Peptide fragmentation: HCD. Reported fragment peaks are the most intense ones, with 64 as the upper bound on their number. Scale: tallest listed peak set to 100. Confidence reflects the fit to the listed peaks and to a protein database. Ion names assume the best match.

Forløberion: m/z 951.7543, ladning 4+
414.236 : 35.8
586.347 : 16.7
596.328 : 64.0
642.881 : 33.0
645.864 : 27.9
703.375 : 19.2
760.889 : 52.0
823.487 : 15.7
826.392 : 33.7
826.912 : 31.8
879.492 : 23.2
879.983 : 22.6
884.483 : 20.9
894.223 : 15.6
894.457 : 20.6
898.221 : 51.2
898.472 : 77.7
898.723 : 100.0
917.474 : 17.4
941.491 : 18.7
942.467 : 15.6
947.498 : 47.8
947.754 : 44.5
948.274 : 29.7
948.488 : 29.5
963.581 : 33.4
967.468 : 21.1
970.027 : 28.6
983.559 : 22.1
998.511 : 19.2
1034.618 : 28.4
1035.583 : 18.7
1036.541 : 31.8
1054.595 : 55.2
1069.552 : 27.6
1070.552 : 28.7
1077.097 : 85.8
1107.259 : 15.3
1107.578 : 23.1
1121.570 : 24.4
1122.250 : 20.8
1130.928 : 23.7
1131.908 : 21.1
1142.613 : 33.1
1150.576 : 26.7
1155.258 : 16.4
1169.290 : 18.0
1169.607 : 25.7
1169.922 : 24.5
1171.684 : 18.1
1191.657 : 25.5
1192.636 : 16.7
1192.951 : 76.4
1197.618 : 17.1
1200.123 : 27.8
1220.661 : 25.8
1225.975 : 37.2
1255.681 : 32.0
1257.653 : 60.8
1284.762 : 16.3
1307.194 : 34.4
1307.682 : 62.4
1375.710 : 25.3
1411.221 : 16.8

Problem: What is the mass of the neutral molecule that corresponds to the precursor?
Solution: Multiplying (m/z − 1.00728) by 4 gives a neutral mass of 3802.988 Da.

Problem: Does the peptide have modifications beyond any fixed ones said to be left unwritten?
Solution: None.

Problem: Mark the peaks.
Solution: 414.236 b4, 586.347 y10^2, 596.328 b12^2, 642.881 y11^2, 645.864 b13^2, 703.375 b14^2, 760.889 b15^2, 879.492 y16^2, 884.483 b9, 917.474 y25^3, 947.498 parent-NH3^4, 947.754 parent-NH3^4 13C, 963.581 y8, 967.468 b19^2, 983.559 b10, 1034.618 y9, 1054.595 b11, 1069.552 y30^3, 1077.097 y20^2, 1107.259 y31^3, 1130.928 y32^3, 1142.613 y21^2, 1150.576 b23-H2O^2, 1169.290 y33^3, 1171.684 y10, 1191.657 b12, 1192.951 y34^3, 1200.123 y22^2, 1225.975 y35^3, 1257.653 y23^2, 1284.762 y11, 1307.194 y24^2, 1375.710 y25^2, 1411.221 y26^2

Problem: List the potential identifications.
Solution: KVADALTNAVAHVDDMPNALSALSDLHAHKLRVDPV - high

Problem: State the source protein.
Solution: Hemoglobin subunit alpha (HBA1, P69905), residues 62 to 97.

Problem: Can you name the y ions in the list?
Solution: y8, y9, y10, y11, y16, y20, y21, y22, y23, y24, y25, y26, y30, y31, y32, y33, y34 and y35.

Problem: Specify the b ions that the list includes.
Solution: b4, b9, b10, b11, b12, b13, b14, b15 and b19.